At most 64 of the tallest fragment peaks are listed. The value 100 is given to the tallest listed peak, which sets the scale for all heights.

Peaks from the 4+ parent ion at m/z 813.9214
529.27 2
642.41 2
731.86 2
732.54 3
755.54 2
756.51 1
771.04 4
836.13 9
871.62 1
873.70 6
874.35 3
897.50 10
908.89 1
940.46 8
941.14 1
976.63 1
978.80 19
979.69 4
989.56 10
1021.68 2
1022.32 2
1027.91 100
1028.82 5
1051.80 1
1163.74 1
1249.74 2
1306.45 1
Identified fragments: 529.27 y4, 642.41 y5 +L, 836.13 y22 3+, 873.70 y23 3+ +I, 897.50 y24 3+ +A, 940.46 y25 3+ +E, 978.80 y26 3+ +D, 1027.91 y27 3+ +F, 1249.74 b23 2+, 989.56 b27 3+
Likeliest peptide: TAFDEAIAQLDAGKEDDYKDSTLILQLLR - very likely
Mods: none | Calculated monoisotopic mass: 3251.6562 Da | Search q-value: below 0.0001 | Measured neutral mass: 3251.656 Da | Residues whose order the peaks leave open: T1-A2, A8-L23, Q26-L27, L28-R29

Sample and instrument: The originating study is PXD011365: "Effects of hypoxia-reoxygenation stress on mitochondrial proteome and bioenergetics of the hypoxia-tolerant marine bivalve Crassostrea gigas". Species sampled: Magallana gigas. Sample conditions: material: gill mitochondria; extract: phosphoprotein-enriched mitochondrial proteins. Digestion enzyme: trypsin. The fragment scans are low resolution (about ±0.5 m/z).